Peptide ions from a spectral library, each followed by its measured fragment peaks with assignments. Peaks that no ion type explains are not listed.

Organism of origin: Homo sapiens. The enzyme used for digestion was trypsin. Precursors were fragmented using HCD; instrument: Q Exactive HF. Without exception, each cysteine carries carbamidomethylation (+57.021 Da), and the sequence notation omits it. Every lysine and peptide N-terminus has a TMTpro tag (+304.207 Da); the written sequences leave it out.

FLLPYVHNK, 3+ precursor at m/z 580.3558
110.072 63 imm(H)
120.081 2 imm(F)
136.076 2 imm(Y)
209.140 3 int. VH-CO
233.129 11 int. PY-CO
237.135 5 int. VH
252.110 7 int. HN
261.124 10 int. PY
305.215 13 intact tag
343.201 2 y3-NH3++
351.715 17 y3++
360.191 3 int. PYV
401.249 3 y4++
424.288 6 a1
451.321 23 y1
452.284 29 b1
497.253 2 int. PYVH
531.308 4 y6++
537.373 5 a2
548.339 3 y2-NH3
565.366 100 b2
650.458 6 a3
678.452 89 b3
685.396 2 y3-NH3
702.423 25 y3
775.503 2 b4
801.491 4 y4
910.575 5 a5
938.569 14 b5
964.555 2 y5
1009.643 2 a6
1037.639 5 b6
1061.608 7 y6
Estimated confidence: 0.99

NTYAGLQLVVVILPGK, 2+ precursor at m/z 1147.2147
101.072 2 imm(Q)
199.144 4 int. VV
242.150 3 int. LQ
299.172 2 int. GLQ
305.214 7 intact tag
312.229 3 int. LVV
411.297 2 int. LVVV
419.258 11 b1
451.321 17 y1
492.311 3 a2
508.342 4 y2
520.306 10 b2
605.395 100 y3
655.375 4 a3
665.358 2 b3-H2O
683.369 15 b3
718.480 25 y4
726.411 2 a4
754.407 18 b4
811.428 18 b5
831.563 7 y5
896.520 5 a6
924.513 15 b6
930.633 6 y6
1024.578 2 a7
1025.586 2 a7 iso1
1029.700 4 y7
1030.706 4 y7 iso1
1052.572 20 b7
1165.656 16 b8
1166.658 19 b8 iso1
1247.706 2 b9-NH3
1264.724 13 b9
1265.728 19 b9 iso1
1363.793 9 b10
1364.794 14 b10 iso1
1462.860 6 b11
1575.945 2 b12
Estimated confidence: 0.99